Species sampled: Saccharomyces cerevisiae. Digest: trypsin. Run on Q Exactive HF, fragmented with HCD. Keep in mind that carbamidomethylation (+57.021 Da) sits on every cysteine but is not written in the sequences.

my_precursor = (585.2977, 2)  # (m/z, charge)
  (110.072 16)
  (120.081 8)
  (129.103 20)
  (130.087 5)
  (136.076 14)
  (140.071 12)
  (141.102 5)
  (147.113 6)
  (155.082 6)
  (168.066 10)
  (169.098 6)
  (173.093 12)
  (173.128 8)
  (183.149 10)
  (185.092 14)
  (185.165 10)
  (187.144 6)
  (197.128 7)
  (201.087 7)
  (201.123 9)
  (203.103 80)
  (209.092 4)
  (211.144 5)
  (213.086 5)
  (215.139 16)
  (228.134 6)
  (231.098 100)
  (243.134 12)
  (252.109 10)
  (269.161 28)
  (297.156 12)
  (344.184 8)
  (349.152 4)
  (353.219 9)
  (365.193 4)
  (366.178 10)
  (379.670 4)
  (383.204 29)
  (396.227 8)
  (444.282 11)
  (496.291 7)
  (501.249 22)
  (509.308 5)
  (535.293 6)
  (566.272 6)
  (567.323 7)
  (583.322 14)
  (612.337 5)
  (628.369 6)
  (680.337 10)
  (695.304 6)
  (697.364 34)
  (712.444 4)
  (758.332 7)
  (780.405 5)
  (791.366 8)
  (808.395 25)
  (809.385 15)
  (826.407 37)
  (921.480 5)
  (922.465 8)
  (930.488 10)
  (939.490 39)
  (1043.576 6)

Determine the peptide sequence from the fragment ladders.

Precursor m/z = 585.2977, charge = 2+, neutral mass = 1168.581 Da.

y ions in order from the C-terminus, measured from water plus a proton (19.018):
y2 269.161: +250.143 = tentatively H + L/I, order unknown
y3 383.204: +114.043 = N
y4 496.291: +113.087 = L/I
y5 583.322: +87.031 = S
y6 697.364: +114.042 = N
y7 826.407: +129.043 = E
y8 939.490: +113.083 = L/I
Between the last y ion and the whole peptide (MH+): 230.10 = tentatively E + T, or M + V, order unknown

Here is the b series, read from the N-terminus and starting from a proton (1.007):
b2 231.098: +230.091 = tentatively E + T, or M + V, order unknown
b3 344.184: +113.086 = L/I

So far the sequence reads [230.091]LENSLN[250.143], with masses in place of the unread parts. Each L may be isoleucine.

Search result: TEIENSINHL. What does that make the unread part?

TE weighs 230.090, for the gap of 230.091.
HL weighs 250.143, for the gap of 250.143.
Its calculated mass is 1168.572 Da, and the precursor gives 1168.581.

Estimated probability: 90%
Ion assignments:
- H immonium, 110.072
- int SI-CO, 173.128
- int SI, 201.123
- a2, 203.103
- b2-H2O, 213.086
- int EI-CO, 215.139
- int IN, 228.134
- b2, 231.098
- int EI, 243.134
- int NH, 252.109
- y2, 269.161
- b3, 344.184
- y3-H2O, 365.193
- y3-NH3, 366.178
- y3, 383.204
- y4, 496.291
- y5, 583.322
- y6-NH3, 680.337
- y6, 697.364
- y7-H2O, 808.395
- y7-NH3, 809.385
- y7, 826.407
- y8-H2O, 921.480
- y8-NH3, 922.465
- y8, 939.490